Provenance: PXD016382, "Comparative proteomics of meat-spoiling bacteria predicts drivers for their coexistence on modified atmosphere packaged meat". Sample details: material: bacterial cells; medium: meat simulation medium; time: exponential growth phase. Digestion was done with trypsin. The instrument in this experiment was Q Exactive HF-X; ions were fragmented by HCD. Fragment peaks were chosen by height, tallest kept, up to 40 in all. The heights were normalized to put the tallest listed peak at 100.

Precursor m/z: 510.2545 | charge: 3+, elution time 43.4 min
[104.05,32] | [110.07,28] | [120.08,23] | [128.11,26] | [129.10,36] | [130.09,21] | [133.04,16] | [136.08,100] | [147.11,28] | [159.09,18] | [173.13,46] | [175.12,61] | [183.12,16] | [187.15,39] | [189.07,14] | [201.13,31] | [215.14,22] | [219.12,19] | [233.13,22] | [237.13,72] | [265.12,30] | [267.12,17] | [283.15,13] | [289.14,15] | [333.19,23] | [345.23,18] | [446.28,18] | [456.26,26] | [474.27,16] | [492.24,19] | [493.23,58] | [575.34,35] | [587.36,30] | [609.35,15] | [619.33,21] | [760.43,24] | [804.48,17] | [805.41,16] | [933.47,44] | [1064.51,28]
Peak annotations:
| m/z | ion |
|---|---|
| 147.11 | y(1) |
| 456.26 | y(4) |
| 619.33 | y(5) |
| 805.41 | y(6) |
| 933.47 | y(8) |
| 1064.51 | y(9) |
| 201.13 | b(2) |
| 129.10 | y(1)-H2O |
| 130.09 | y(1)-NH3 |
| 183.12 | b(2)-H2O |
| 173.13 | a(2) |
| 104.05 | Imm-M |
| 110.07 | Imm-H |
| 136.08 | Imm-Y |
| 159.09 | Imm-W |
Putative IDs:
1. VTTYMGAWYHATK	very strong
Share of listed intensity explained: 43%
Cleavages seen: 7 of 12
Stretches of unproven order: V1-T2, T3-Y4, G6-A7, H10-T12